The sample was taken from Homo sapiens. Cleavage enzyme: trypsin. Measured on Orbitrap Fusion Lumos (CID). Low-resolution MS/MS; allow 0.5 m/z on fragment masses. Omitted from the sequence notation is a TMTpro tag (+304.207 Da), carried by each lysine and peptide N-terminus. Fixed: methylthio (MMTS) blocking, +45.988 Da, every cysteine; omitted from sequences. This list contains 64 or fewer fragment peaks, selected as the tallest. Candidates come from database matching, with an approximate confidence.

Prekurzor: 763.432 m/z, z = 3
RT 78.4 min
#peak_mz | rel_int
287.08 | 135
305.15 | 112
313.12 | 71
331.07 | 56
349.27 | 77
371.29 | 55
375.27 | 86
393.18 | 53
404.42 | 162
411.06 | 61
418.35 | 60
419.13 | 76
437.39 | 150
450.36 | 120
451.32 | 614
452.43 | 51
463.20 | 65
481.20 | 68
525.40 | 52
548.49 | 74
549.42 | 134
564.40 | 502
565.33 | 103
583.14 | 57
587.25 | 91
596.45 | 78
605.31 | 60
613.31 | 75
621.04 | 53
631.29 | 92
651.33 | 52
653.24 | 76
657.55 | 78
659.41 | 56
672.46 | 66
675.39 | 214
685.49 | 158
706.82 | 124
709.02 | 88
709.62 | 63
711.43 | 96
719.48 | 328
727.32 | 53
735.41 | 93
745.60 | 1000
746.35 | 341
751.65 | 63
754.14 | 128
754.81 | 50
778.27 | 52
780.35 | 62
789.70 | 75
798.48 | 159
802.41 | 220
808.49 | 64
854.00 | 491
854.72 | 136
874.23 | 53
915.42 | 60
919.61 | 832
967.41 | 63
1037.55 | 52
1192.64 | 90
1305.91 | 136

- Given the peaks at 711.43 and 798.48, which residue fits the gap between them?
  The spacing of 87.05 matches serine (S), whose residue mass is 87.03.

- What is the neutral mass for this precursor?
  2287.274 Da; that is (m/z − 1.00728) times 3.

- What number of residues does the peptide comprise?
  Length: 16 residues.

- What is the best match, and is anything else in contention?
  - VPLGDEGGYINASFIK | near certain, 99%

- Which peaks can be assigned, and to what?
  y1 at 451.32 | y2 at 564.40 | y3 at 711.43 | y4 at 798.48 | b1 at 404.42 | b6 at 915.42 | b9 at 1192.64 | b12++ at 745.60 | b15++ at 919.61 | b3-H2O at 596.45 | b14-H2O++ at 854.00 | y1 13C at 452.43 | y2 13C at 565.33